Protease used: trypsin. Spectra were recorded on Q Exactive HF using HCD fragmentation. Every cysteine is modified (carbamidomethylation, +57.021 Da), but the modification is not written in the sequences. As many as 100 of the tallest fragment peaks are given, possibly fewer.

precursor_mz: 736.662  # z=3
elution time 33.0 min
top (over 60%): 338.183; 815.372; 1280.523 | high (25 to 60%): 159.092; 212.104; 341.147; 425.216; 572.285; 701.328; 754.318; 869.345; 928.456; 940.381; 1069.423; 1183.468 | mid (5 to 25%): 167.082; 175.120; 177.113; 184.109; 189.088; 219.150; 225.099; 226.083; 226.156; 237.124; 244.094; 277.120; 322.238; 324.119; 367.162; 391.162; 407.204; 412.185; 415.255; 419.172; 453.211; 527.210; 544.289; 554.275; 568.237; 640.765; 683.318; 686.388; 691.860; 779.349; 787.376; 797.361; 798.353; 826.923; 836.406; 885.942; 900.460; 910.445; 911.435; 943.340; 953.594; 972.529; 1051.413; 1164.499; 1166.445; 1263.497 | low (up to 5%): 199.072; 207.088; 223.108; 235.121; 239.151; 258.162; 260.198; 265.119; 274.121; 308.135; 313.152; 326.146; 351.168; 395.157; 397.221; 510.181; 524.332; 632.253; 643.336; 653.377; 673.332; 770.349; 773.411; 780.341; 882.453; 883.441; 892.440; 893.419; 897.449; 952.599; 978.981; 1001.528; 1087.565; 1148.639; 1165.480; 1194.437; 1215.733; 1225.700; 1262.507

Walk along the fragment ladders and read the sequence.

The precursor m/z of 736.662 at charge 3+ translates to a neutral mass of 2206.964 Da.

We read the y series from the C-terminus, starting from water plus a proton (19.018):
y1 175.120: +156.102 = R
y2 338.183: +163.063 = Y
y3 453.211: +115.028 = D
y4 568.237: +115.026 = D
y5 754.318: +186.081 = W
y6 869.345: +115.027 = D
y7 940.381: +71.036 = A
y8 1069.423: +129.042 = E
y9 1183.468: +114.045 = N
y10 1280.523: +97.055 = P
Gap between the last y ion and the whole peptide (MH+): 927.45 = a gap that this step does not resolve

Starting from a proton (1.007), the b series reads from the N-terminus:
b2 225.099: +224.092 = perhaps H + S (order unknown)
b3 326.146: +101.047 = T
b4 425.216: +99.070 = V
b5 572.285: +147.069 = F
b6 701.328: +129.043 = E
b7 815.372: +114.044 = N
b8 928.456: +113.084 = L/I

Partial sequence: <gap 224.092>TVFENLPNEADWDDYR. L is written for L/I.

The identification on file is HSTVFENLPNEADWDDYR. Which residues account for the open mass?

Gap 224.092 -> HS (224.091)
The whole peptide comes to 2206.956 Da, against 2206.964 measured.

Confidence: 99%
Interpreted peaks:
175.120,y1
338.183,y2
453.211,y3
568.237,y4
754.318,y5
869.345,y6
940.381,y7
1069.423,y8
1183.468,y9
1280.523,y10
640.765,y10++
225.099,b2
326.146,b3
425.216,b4
572.285,b5
701.328,b6
351.168,b6++
815.372,b7
928.456,b8
1051.413,y8-H2O
1166.445,y9-NH3
1262.507,y10-H2O
1263.497,y10-NH3
632.253,y10-NH3++
207.088,b2-H2O
308.135,b3-H2O
407.204,b4-H2O
554.275,b5-H2O
683.318,b6-H2O
797.361,b7-H2O
910.445,b8-H2O
911.435,b8-NH3
397.221,a4
544.289,a5
673.332,a6
787.376,a7
900.460,a8
184.109,internal PN-CO
189.088,internal ST
212.104,internal PN
226.083,internal EN-H2O
244.094,internal EN
277.120,internal FE
341.147,internal PNE
391.162,internal FEN
412.185,internal PNEA
527.210,internal PNEAD
159.092,immonium W